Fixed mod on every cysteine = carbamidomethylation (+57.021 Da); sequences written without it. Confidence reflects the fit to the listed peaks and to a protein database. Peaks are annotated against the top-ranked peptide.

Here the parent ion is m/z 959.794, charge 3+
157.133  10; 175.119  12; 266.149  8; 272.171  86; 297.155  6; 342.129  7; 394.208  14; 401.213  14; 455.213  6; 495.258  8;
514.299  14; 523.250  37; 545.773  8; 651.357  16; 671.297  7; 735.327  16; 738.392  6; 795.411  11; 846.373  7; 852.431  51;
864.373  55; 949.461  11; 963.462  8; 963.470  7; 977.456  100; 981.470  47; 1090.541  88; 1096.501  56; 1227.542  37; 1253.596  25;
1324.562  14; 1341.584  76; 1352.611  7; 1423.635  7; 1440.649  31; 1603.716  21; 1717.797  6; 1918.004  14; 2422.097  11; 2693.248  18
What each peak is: {"a2": 157.133, "y1": 175.119, "internal PPA": 266.149, "y2": 272.171, "internal PAQ": 297.155, "internal EPD": 342.129, "internal PPAQ": 394.208, "y3": 401.213, "internal PDEI": 455.213, "y4": 514.299, "internal PPAQE": 523.250, "y5": 651.357, "y12²⁺": 671.297, "y6": 738.392, "y7": 795.411, "y8": 852.431, "y9-H2O": 963.462, "y9": 981.470, "y10": 1096.501, "y11": 1227.542, "y12-NH3": 1324.562, "y12": 1341.584, "y13-NH3": 1423.635, "y13": 1440.649, "y14": 1603.716, "y24": 2693.248}
Proposed peptide: ALPPAQEPDEILYVNMDEGGSHLEPR [very high]
PTMs: none; Calculated mass: 2876.3651 Da; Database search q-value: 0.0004; Residues whose order the peaks leave open: A1-L2, P3-L12

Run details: The sample originates from Cricetulus griseus. Sample details: strain: CHO cells; material: cells; extract: membrane fraction. Digestion enzyme: trypsin. Measurements were performed with Q Exactive HF as the instrument. Note that fragments of known charge are reported as if singly charged.